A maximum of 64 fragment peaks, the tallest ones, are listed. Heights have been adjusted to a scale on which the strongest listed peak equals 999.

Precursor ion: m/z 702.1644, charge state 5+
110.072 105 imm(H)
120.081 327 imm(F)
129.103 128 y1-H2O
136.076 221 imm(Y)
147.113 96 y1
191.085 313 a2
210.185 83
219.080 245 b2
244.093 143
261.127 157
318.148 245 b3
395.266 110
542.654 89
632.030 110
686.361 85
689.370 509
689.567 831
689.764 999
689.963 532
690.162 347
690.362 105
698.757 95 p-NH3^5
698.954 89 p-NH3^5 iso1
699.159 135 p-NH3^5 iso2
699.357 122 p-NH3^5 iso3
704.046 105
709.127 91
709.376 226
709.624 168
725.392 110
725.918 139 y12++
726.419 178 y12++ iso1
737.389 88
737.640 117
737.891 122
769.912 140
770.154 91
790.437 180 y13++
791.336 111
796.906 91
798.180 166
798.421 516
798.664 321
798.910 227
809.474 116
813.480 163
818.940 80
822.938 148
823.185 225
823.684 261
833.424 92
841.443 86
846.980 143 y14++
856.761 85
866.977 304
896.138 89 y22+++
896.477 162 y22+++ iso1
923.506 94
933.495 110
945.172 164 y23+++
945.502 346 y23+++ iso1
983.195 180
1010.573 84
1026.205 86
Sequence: M[Oxidation]AVNEIFFDRYPDSILEHQIQVRPFNALK (very likely, 90%)
Modifications: oxidation on M1 | Formula: C160H244N42O45S | Theoretical neutral mass: 3505.7816 Da | Mass error: +1.1 ppm | Source protein: DNA replication licensing factor MCM4 (MCM4, P33991) | Neutral mass: 3505.786 Da | Residues whose order the peaks leave open: M1-A2, N4-I6, F8-I15, H18-L28

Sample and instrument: Sample origin: Homo sapiens. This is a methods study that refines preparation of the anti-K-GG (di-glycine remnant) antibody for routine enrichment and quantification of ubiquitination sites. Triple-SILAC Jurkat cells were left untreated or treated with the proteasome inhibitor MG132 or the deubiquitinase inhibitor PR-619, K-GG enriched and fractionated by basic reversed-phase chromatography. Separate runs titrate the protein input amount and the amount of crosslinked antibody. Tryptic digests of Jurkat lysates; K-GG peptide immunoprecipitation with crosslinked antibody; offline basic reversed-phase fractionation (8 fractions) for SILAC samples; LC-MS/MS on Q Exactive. Sample details: strain: Jurkat; extract: K-GG peptide immunoprecipitation; method: SILAC triple labelling (light/medium/heavy), basic reversed-phase fractionation; fraction: basic reversed-phase fraction 5. The method of fragmentation was HCD.